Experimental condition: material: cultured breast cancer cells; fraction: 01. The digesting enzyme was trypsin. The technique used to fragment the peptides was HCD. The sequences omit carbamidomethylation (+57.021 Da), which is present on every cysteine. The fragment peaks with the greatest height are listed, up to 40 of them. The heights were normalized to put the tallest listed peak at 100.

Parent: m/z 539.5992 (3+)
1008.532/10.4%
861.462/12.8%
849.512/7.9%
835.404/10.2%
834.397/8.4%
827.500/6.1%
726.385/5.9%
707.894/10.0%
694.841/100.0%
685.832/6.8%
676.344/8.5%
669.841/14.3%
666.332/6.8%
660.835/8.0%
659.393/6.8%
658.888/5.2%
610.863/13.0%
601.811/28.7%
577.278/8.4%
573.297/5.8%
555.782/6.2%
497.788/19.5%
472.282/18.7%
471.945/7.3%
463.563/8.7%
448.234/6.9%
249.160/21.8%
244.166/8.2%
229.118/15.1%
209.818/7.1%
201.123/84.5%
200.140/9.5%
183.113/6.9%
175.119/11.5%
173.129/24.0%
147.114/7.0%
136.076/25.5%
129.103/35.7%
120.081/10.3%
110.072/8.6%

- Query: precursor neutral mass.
  Take the m/z, subtract 1.00728, multiply what remains by 3, and you get 1615.776 Da.

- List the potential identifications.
  DLGEGHFGKVELCR
Probability: 99%

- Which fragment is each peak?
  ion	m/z
y1+	175.12
y3+	448.23
y4+	577.28
y5+	676.34
y7+	861.46
y8+	1008.53
y9++	573.30
y10++	601.81
y11++	666.33
y12++	694.84
y12+++	463.56
b2+	229.12
y12-H2O++	685.83
a2+	201.12
Imm-H	110.07
Imm-F	120.08